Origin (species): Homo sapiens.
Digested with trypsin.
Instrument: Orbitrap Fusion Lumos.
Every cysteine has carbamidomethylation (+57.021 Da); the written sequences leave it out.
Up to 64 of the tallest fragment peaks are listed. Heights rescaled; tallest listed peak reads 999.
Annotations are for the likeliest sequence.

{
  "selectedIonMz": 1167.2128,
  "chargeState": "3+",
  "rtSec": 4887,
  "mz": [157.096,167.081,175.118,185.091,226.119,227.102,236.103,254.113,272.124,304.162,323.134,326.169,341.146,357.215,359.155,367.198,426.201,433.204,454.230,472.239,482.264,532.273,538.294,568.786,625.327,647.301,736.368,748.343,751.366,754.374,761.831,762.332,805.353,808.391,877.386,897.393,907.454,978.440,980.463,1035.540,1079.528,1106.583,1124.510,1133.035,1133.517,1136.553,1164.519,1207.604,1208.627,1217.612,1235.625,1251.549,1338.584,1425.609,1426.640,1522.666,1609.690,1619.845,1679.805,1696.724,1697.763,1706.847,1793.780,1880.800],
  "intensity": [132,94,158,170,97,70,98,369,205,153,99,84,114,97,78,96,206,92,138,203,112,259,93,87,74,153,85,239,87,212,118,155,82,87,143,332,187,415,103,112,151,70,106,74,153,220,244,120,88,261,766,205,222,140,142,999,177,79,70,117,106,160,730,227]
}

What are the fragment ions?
{"y(1)": 175.118, "y(2)": 304.162, "y(3)": 433.204, "y(4)": 532.273, "y(5)": 647.301, "y(6)": 748.343, "y(7)": 877.386, "y(8)": 978.440, "y(9)": 1164.519, "y(10)": 1251.549, "y(11)": 1338.584, "y(12)": 1425.609, "y(13)": 1522.666, "y(13)++": 761.831, "y(14)": 1609.690, "y(14)++": 805.353, "y(15)": 1696.724, "y(16)": 1793.780, "y(16)++": 897.393, "y(17)": 1880.800, "b(7)": 625.327, "b(8)": 754.374, "b(10)": 980.463, "b(11)": 1079.528, "b(12)": 1136.553, "b(12)++": 568.786, "b(13)": 1235.625, "b(17)": 1619.845, "b(18)": 1706.847, "y(21)-NH3++": 1124.510, "b(8)-H2O": 736.368, "b(13)-H2O": 1217.612, "internal VG": 157.096, "internal PS-H2O": 167.081, "internal PS": 185.091, "internal PGA": 226.119, "internal EP": 227.102, "internal AAE-H2O": 254.113, "internal AAE": 272.124, "internal PEV": 326.169, "internal SPSS": 359.155, "internal PGAAE": 426.201, "internal PSSLS": 472.239, "internal PEVGV": 482.264, "y(13)++ isotope": 762.332}

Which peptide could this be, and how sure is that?
EAKPGAAEPEVGVPSSLSPSSPSSSWTETDVEER
Posterior probability: 0.99

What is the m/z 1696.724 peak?
m/z 1696.724 is assigned as y(15), that is, the last 15 residues (SSPSSSWTETDVEER), charge 1+.

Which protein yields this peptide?
2',5'-phosphodiesterase 12 (PDE12, Q6L8Q7), residues 200 to 233.